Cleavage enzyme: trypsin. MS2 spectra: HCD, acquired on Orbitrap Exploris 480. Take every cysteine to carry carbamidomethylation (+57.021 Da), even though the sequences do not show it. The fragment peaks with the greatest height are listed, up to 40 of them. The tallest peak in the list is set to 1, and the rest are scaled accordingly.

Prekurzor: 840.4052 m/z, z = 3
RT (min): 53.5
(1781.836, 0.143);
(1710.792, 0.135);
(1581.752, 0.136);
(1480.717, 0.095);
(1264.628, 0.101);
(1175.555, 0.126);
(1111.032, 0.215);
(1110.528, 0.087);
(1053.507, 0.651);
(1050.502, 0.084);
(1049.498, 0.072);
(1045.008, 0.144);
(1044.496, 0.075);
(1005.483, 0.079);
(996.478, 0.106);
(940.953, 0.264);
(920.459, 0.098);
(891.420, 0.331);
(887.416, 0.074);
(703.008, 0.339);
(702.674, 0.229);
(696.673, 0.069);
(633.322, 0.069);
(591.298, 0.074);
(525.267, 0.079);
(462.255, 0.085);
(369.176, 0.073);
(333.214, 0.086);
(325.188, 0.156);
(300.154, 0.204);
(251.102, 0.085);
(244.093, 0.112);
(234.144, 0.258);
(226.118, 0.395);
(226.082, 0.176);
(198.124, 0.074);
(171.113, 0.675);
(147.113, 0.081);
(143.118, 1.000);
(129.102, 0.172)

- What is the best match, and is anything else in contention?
  AVENPQVAETTDSKEESLEEVSK (0.99)

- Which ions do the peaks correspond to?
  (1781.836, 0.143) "y16";
(1710.792, 0.135) "y15";
(1581.752, 0.136) "y14";
(1480.717, 0.095) "y13";
(1264.628, 0.101) "y11";
(1175.555, 0.126) "?";
(1111.032, 0.215) "y20²⁺+i";
(1110.528, 0.087) "y20²⁺";
(1053.507, 0.651) "y19²⁺";
(1050.502, 0.084) "y9+i";
(1049.498, 0.072) "y9";
(1045.008, 0.144) "?";
(1044.496, 0.075) "y19-H2O²⁺";
(1005.483, 0.079) "?";
(996.478, 0.106) "y18-NH3²⁺";
(940.953, 0.264) "y17²⁺";
(920.459, 0.098) "y8";
(891.420, 0.331) "y16²⁺";
(887.416, 0.074) "?";
(703.008, 0.339) "?";
(702.674, 0.229) "?";
(696.673, 0.069) "?";
(633.322, 0.069) "?";
(591.298, 0.074) "y5";
(525.267, 0.079) "internal-PQVAE";
(462.255, 0.085) "y4";
(369.176, 0.073) "?";
(333.214, 0.086) "y3";
(325.188, 0.156) "internal-PQV";
(300.154, 0.204) "b3";
(251.102, 0.085) "?";
(244.093, 0.112) "internal-EN";
(234.144, 0.258) "y2";
(226.118, 0.395) "internal-PQ";
(226.082, 0.176) "internal-EN-H2O";
(198.124, 0.074) "internal-PQ-CO";
(171.113, 0.675) "b2";
(147.113, 0.081) "y1";
(143.118, 1.000) "a2";
(129.102, 0.172) "y1-H2O"